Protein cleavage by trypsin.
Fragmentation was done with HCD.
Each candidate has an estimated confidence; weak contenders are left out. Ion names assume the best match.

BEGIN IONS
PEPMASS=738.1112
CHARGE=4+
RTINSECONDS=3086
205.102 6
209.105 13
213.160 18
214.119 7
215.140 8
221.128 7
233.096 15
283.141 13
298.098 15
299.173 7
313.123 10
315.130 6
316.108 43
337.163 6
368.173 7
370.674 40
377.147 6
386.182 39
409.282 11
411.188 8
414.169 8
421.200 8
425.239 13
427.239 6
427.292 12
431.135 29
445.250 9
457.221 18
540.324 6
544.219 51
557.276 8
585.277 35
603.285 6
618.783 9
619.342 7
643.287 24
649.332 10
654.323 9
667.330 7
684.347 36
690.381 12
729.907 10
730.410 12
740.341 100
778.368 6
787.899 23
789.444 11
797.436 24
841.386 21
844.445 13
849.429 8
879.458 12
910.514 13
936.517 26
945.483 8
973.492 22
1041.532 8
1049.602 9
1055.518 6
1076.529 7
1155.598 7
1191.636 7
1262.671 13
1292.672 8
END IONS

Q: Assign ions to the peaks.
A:
316.108,y2 +C[+57.0215]H
431.135,y3 +D
544.219,y4 +L
643.287,y5 +V
740.341,y6 +P
370.674,y6^2
841.386,y7 +T
421.200,y7^2
386.182,b3 +TFH
457.221,b4 +A
585.277,b5 +Q
684.347,b6 +V
797.436,b7 +I
910.514,b8 +I
1155.598,b10 +MN
787.899,b14^2
844.445,b15^2 +I
973.492,b18^2 +SNG
649.332,b18^3
298.098,y2-H2O
368.173,b3-H2O
221.128,a2
209.105,int HA
213.160,int VI
283.141,int PGQ
299.173,int AQV
337.163,int HAQ
425.239,int PVLD

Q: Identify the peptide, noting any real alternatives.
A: TFHAQVIIMNHPGQISNGYTPVLDC[+57.0215]H
ID confidence: 0.99

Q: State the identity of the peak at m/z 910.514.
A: The peak at m/z 910.514 is assigned to b8, which represents the first 8 residues (TFHAQVII), charge 1+.

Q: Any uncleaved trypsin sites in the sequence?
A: No, none.

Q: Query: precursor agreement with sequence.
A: The m/z calculates to 738.1088, so the error is +3.2 ppm.

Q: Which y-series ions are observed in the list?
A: y2, y3, y4, y5, y6 and y7.